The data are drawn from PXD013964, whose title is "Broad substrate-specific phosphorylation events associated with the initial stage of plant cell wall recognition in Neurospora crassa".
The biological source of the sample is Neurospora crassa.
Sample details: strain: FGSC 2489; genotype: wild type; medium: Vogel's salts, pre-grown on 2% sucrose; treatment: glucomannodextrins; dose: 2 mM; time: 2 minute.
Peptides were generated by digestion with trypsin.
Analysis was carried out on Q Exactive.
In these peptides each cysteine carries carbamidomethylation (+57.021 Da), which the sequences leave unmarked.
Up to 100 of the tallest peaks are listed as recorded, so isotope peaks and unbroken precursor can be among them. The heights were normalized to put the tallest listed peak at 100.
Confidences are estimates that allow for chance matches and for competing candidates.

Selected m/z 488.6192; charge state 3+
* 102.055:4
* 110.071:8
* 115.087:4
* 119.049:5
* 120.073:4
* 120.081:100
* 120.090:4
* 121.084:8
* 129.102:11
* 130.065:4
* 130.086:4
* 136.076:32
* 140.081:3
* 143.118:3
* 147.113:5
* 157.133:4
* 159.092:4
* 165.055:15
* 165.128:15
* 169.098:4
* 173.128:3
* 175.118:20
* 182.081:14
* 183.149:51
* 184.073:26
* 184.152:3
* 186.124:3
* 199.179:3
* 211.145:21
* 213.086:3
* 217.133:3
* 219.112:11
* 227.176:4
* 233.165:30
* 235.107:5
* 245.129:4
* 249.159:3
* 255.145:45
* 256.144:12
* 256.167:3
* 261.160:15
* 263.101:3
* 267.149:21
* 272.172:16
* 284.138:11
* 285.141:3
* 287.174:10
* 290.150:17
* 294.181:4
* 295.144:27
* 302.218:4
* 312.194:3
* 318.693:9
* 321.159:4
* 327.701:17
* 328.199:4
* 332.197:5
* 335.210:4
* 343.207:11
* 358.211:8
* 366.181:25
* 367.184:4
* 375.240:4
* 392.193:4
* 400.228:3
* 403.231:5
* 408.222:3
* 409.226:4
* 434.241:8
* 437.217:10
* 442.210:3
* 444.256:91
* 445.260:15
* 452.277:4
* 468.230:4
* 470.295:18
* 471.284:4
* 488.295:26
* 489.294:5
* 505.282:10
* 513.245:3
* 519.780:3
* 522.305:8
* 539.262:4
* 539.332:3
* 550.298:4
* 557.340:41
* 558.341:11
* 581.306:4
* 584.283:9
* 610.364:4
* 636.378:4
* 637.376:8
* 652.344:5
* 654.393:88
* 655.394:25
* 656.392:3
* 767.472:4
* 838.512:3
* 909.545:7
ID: LFFFAALPLTAPR 99%
Modified residues: none; Precursor mass error: +1.4 ppm; Share of listed intensity explained: 67%; Backbone bonds with an ion: 11 of 12; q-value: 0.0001; Protein's organism: Neurospora crassa; Measured neutral mass: 1462.836 Da; Stretches of unproven order: L1-F2
Annotation:
ion	m/z
imm. F	120.081
imm. F iso1	121.084
int(AP)	169.098
y1	175.118
int(LP-CO)	183.149
int(LP-CO) iso1	184.152
int(LP)	211.145
int(FA)	219.112
a2	233.165
y2-NH3	255.145
int(AAL)	256.167
b2	261.160
int(FF-CO)	267.149
y2	272.172
int(FAA)	290.150
int(PLT-H2O)	294.181
int(FF)	295.144
int(PLT)	312.194
y6-H2O²⁺	318.693
y6²⁺	327.701
y3	343.207
int(FFA)	366.181
int(FFA) iso1	367.184
y7-H2O²⁺	375.240
int(FAAL)	403.231
b3	408.222
int(FFAA)	437.217
int(FFF)	442.210
y4	444.256
y4 iso1	445.260
int(FFFA)	513.245
y5-H2O	539.332
y5	557.340
y5 iso1	558.341
y6-H2O	636.378
y6-NH3	637.376
y6	654.393
y6 iso1	655.394
y6 iso2	656.392
y7	767.472
y8	838.512
y9	909.545